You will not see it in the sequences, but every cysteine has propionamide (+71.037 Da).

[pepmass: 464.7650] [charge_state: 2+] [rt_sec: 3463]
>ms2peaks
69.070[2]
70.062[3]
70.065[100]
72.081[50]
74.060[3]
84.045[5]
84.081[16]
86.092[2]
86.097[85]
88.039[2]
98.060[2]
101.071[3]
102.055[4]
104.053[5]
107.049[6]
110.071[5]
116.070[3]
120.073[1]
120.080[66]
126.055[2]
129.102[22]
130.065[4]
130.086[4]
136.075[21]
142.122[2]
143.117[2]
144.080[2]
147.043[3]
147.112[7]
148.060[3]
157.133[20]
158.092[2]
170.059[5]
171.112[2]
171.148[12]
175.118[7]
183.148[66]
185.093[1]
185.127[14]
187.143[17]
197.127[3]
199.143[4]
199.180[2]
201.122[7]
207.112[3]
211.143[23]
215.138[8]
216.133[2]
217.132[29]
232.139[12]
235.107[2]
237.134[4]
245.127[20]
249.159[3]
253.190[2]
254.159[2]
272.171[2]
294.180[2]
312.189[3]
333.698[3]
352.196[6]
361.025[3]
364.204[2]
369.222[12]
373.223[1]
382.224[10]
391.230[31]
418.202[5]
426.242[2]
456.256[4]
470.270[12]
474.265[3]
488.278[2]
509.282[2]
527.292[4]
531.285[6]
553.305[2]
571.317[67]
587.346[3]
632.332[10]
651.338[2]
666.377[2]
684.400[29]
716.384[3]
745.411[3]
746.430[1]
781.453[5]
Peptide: FPITTPRP (confident)
PTMs: none; Explained intensity: 65%; Backbone bonds with an ion: 7 of 7; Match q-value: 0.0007; Protein: Hyaluronan and proteoglycan link protein 2 (HAPLN2, Q9GZV7); Residues: 302-309; Species: Homo sapiens; Measured neutral mass: 927.515 Da; Cleavage: one end was not made by the enzyme; Residues whose order the peaks leave open: none
Ions assigned:
  70.065 immonium P
  74.060 immonium T
  86.097 immonium L/I
  98.060 y1-H2O
  116.070 y1
  120.080 immonium F
  183.148 internal PI-CO
  187.143 internal IT-CO
  197.127 internal IT-H2O
  211.143 internal PI
  215.138 internal IT
  217.132 a2
  245.127 b2
  254.159 y2-H2O
  272.171 y2
  294.180 internal PIT-H2O
  312.189 internal PIT
  333.698 y6-H2O^2
  352.196 y3-NH3
  369.222 y3
  382.224 y7-H2O^2
  391.230 y7^2
  456.256 internal TTPR
  470.270 y4
  553.305 y5-H2O
  571.317 y5
  684.400 y6
  781.453 y7

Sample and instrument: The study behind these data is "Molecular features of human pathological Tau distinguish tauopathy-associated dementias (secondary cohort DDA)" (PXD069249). Species sampled: Homo sapiens. Brain homogenised, sarkosyl-insoluble fraction isolated, FASP digestion with trypsin, C18 desalting; nanoLC (120 min gradient, C18) on Q Exactive, label-free DDA with HCD. The peptides come from proteins digested with trypsin. MS instrument: Q Exactive HF | fragmentation: HCD.